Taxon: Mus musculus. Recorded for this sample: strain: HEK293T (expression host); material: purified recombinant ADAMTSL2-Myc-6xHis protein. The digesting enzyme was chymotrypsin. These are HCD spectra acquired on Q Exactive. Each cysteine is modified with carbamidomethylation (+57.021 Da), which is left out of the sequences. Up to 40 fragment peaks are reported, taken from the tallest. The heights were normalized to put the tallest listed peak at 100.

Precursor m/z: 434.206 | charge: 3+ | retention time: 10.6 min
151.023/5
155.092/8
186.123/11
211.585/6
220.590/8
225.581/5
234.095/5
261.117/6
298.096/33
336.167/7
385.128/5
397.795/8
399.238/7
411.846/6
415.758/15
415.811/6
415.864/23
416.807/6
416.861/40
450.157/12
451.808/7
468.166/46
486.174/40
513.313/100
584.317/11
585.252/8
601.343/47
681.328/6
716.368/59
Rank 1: HCSTVDGQRQL
Chance of being right: 99%
Theoretical neutral mass: 1299.5990 Da
Share of listed intensity explained: 47%
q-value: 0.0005
Protein: ADAMTS-like protein 2 (Adamtsl2, Q7TSK7)
Taxon: Mus musculus
Precursor neutral mass: 1299.596 Da
Ion assignments:
- 601.343: y5
- 716.368: y6
- 298.096: b2
- 385.128: b3
- 486.174: b4
- 585.252: b5
- 399.238: y3-17
- 584.317: y5-17
- 468.166: b4-18